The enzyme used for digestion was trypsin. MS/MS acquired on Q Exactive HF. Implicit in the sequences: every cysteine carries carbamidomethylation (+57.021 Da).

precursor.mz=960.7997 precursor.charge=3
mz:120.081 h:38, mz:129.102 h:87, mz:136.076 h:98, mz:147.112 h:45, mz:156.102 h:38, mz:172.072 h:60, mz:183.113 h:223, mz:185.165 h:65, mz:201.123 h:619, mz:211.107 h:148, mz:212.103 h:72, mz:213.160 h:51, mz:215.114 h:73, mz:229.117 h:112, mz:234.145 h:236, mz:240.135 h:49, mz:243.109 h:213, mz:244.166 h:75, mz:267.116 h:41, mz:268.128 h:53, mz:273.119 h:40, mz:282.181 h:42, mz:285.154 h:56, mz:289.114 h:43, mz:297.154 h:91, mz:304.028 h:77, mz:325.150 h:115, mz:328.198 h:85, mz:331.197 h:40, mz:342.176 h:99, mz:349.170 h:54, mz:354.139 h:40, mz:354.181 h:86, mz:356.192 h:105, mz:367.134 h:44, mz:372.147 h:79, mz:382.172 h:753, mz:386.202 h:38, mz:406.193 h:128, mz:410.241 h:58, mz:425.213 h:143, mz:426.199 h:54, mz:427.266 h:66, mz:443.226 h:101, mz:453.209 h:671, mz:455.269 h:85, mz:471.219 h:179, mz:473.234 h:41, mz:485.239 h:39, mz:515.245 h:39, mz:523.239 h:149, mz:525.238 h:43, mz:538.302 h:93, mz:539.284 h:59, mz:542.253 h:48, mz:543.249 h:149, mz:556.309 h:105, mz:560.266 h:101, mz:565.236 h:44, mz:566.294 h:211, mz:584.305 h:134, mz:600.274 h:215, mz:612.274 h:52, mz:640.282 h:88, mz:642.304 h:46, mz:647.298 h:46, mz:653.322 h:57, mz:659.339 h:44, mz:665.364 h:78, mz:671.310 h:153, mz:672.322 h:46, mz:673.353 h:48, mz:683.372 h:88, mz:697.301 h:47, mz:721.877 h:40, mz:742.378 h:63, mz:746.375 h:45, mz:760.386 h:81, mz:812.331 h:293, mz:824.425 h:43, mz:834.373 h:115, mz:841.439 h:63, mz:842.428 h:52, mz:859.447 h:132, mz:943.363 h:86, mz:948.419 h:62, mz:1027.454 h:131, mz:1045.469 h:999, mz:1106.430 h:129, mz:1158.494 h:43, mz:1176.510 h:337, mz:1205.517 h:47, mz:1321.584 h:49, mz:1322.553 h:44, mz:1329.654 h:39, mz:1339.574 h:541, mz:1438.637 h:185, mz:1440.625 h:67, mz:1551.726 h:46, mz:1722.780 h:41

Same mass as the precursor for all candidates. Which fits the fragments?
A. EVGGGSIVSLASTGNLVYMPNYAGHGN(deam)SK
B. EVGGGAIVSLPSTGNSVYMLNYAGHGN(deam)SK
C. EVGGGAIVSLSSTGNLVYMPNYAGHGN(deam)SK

EVGGGAIVSLSSTGNLVYMPNYAGHGN(deam)SK, option C. Ion matches (b and y): 18 for A, 13 for B and 21 for C.

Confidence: 0.99
Annotated peaks: {"147.112": "y1", "234.145": "y2", "349.170": "y3", "406.193": "y4", "543.249": "y5", "600.274": "y6", "671.310": "y7", "834.373": "y8", "948.419": "y9", "1045.469": "y10", "523.239": "y10^2", "1176.510": "y11", "1339.574": "y12", "1438.637": "y13", "1551.726": "y14", "1722.780": "y16", "229.117": "b2", "471.219": "b6", "584.305": "b7", "683.372": "b8", "1329.654": "b15", "129.102": "y1-18", "525.238": "y5-18", "1027.454": "y10-18", "1158.494": "y11-18", "1322.553": "y12-17", "211.107": "b2-18", "268.128": "b3-18", "325.150": "b4-18", "382.172": "b5-18", "453.209": "b6-18", "566.294": "b7-18", "665.364": "b8-18", "201.123": "a2", "443.226": "a6", "556.309": "a7", "172.072": "internal-GN", "185.165": "internal-IV-28", "212.103": "internal-PN", "213.160": "internal-IV", "243.109": "internal-GGGA", "273.119": "internal-TGN", "285.154": "internal-GNL", "367.134": "internal-GHGN(deam)", "386.202": "internal-TGNL", "640.282": "internal-PNYAGH", "136.076": "imm. Y"}